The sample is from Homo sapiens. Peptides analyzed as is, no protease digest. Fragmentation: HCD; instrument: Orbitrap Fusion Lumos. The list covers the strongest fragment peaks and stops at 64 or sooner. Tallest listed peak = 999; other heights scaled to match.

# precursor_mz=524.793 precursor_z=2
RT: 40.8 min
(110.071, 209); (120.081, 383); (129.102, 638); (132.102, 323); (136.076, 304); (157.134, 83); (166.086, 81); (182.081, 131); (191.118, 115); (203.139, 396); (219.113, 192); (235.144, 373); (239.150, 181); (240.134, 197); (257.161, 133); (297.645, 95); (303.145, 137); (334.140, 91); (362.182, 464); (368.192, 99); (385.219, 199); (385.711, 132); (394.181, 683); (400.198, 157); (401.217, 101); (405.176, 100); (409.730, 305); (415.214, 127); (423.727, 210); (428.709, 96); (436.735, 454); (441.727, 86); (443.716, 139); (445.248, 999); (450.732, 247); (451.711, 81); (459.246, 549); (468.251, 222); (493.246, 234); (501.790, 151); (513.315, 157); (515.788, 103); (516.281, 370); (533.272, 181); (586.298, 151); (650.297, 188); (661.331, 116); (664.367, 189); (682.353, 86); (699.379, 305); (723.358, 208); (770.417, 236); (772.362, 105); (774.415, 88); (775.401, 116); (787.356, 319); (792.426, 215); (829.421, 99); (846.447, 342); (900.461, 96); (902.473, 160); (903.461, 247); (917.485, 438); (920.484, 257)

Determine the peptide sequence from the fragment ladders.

Charge 2+ and m/z 524.793 put the neutral mass of the precursor at 1047.571 Da.

y series from the C-terminal end, starting value H2O + H+ (19.018):
y1 132.102: +113.084 = L/I
y2 203.139: +71.037 = A
y? 664.367: +461.228 = a stretch that the mass alone does not identify
y? 792.426: +128.059 = Q
y? 920.484: +128.058 = Q
Step from the final y ion to the whole peptide (MH+): 128.09 = K

Here is the b series, read from the N-terminus and starting from a proton (1.007):
b2 257.161: +256.154 = a gap that could be K + Q
b3 385.219: +128.058 = Q
b4 513.315: +128.096 = K
b? 699.379: +186.064 = a gap that could be W, or A + D, or E + G
b? 846.447: +147.068 = F
b? 917.485: +71.038 = A
Last b ion to whole peptide (MH+, less water): 113.08 = L/I

The steps fix KQQK<186.064>FAL, where a mass stands for residues that they leave open. Read L as L or I.

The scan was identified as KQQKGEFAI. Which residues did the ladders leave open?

186.064 Da is GE, whose residues add up to 186.064.
The peptide's calculated mass is 1047.571 Da.

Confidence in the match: 0.99
Peak identities: y1 at 132.10, y2 at 203.14, y6 at 664.37, y7 at 792.43, y8 at 920.48, b2 at 257.16, b3 at 385.22, b4 at 513.32, b6 at 699.38, b7 at 846.45, b7++ at 423.73, b8 at 917.49, b8++ at 459.25, y7-H2O at 774.42, y7-NH3 at 775.40, y8-H2O at 902.47, y8-NH3 at 903.46, b2-H2O at 239.15, b2-NH3 at 240.13, b3-NH3 at 368.19, b6-NH3 at 682.35, b7-NH3 at 829.42, b7-NH3++ at 415.21, b8-NH3 at 900.46, b8-NH3++ at 450.73, precursor-H2O++ at 515.79, precursor-NH3++ at 516.28, int. FA-CO at 191.12, int. FA at 219.11, int. GEF at 334.14, int. GEFA at 405.18, F immonium at 120.08